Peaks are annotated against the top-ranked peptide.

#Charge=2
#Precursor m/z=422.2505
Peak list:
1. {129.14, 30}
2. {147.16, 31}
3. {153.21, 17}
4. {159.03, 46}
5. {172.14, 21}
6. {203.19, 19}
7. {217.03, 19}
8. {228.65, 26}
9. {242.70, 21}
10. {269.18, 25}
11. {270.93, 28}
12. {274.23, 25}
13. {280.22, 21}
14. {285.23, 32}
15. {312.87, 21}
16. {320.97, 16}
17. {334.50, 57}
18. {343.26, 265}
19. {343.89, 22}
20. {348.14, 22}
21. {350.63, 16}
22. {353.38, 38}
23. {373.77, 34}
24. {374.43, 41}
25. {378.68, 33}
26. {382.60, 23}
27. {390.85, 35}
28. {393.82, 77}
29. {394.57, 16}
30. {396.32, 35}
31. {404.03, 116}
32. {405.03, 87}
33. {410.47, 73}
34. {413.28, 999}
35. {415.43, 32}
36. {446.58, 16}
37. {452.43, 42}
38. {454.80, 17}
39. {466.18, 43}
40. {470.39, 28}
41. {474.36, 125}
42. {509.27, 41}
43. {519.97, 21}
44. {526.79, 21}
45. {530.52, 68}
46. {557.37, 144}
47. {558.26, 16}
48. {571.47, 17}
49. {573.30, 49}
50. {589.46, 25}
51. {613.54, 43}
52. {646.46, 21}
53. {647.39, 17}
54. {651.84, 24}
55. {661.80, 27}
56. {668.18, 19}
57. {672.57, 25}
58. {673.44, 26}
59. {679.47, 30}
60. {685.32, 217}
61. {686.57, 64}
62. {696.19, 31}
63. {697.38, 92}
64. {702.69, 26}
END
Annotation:
  129.14 y1-H2O
  147.16 y1
  159.03 b2
  269.18 b3-H2O
  343.26 y6^2
  413.28 precursor-H2O^2
  470.39 y4
  557.37 y5
  558.26 y5 13C
  679.47 b7-H2O
  685.32 y6
  697.38 b7
Candidates:
  GTQSPLIK (confidence 0.50)
  GTQSPIIK (confidence 0.50)
These differ only by I and L, which have the same mass.

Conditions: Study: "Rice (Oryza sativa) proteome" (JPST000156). Material from Oryza sativa was analysed. Shotgun proteogenomics of undifferentiated cultured rice cells to build a proteome database that maps peptides to the rice genome and finds novel gene features. Tryptic digests were analysed unfractionated or after strong cation exchange or isoelectric focusing fractionation. Recorded for this sample: material: undifferentiated cultured cells; extract: tryptic digest; fraction: SCX fraction 1. Proteolytic enzyme: trypsin. The peptides were measured on LTQ Orbitrap. Expect fragment mass errors of up to 0.5 m/z.